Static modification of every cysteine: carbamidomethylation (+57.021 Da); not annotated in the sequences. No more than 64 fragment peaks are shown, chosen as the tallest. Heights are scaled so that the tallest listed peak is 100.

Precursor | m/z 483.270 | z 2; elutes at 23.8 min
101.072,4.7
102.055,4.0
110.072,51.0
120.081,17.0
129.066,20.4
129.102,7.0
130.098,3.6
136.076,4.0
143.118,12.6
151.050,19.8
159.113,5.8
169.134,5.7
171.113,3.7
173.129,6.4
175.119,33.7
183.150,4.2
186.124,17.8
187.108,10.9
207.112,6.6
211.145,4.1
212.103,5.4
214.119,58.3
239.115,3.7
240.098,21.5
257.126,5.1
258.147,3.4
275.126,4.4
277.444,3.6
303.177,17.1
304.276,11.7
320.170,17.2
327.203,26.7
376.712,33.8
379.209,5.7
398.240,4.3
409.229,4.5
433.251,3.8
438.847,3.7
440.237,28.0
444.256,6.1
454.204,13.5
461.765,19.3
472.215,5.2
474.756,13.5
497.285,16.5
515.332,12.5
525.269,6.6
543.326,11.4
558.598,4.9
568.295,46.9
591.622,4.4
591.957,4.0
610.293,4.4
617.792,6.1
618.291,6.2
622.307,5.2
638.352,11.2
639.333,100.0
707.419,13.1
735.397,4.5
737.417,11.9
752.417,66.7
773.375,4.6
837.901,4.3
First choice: [Carbamyl]-GILAQHQR - very high
Modifications: carbamylation on the N-terminus; Theoretical neutral mass: 964.5203 Da; Explained intensity: 59%; From protein: Zinc finger protein 816 (ZNF816, Q0VGE8); Protein's organism: Homo sapiens; Neutral mass: 964.525 Da
Peak identities: 101.072 -> imm(Q) | 110.072 -> imm(H) | 175.119 -> y1 | 186.124 -> a2 | 214.119 -> b2 | 303.177 -> y2 | 320.170 -> y5++ | 327.203 -> b3 | 376.712 -> y6++ | 398.240 -> b4 | 433.251 -> y7++ | 440.237 -> y3 | 474.756 -> prec-NH3++ | 568.295 -> y4 | 622.307 -> y5-NH3 | 639.333 -> y5 | 735.397 -> y6-NH3 | 752.417 -> y6

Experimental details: Origin (species): Homo sapiens. The sample: strain: U2OS; material: cells; method: Q Exactive HF; fraction: F4. Digestion of the proteins employed trypsin. The experiment used HCD for fragmentation.